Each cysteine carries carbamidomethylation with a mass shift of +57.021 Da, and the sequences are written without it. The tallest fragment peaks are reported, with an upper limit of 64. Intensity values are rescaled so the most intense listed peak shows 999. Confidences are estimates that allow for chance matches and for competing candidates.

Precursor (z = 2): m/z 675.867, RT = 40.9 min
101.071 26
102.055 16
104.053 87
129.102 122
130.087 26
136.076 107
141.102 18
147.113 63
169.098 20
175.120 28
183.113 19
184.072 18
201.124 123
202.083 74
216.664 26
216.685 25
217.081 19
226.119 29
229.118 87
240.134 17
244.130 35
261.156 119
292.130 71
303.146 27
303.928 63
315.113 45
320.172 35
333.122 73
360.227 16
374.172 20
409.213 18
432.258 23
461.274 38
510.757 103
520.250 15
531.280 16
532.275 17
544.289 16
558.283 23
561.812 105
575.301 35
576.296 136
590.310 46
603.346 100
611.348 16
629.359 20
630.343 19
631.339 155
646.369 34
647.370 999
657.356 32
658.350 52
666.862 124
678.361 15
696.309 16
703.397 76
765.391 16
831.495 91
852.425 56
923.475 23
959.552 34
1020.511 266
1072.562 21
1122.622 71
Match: EVYQKIETVNK
Estimated confidence: 0.99
Chemical formula: C60H99N15O20
Bond coverage: 10 of 10
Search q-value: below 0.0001
Neutral mass: 1349.719 Da
Residues whose order the peaks leave open: none
Explained peaks: [(101.071, "Imm-Q"), (102.055, "a1"), (129.102, "y1-H2O"), (130.087, "y1-NH3"), (136.076, "Imm-Y"), (147.113, "y1"), (201.124, "a2"), (229.118, "b2"), (244.130, "y2-NH3"), (261.156, "y2"), (360.227, "y3"), (374.172, "b3-H2O"), (461.274, "y4"), (520.250, "b4"), (561.812, "y9++"), (590.310, "y5"), (611.348, "y10++"), (666.862, "precursor-H2O++"), (703.397, "y6"), (831.495, "y7"), (959.552, "y8"), (1072.562, "b9-H2O"), (1122.622, "y9")]

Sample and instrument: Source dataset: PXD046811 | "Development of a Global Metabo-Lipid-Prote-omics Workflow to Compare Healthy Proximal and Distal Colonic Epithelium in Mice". The sample was sourced from Mus musculus. Conditions of this sample: genotype: wild type; health: healthy. The proteins underwent trypsin digestion. Tandem mass spectra were obtained on Q Exactive HF-X by means of HCD fragmentation.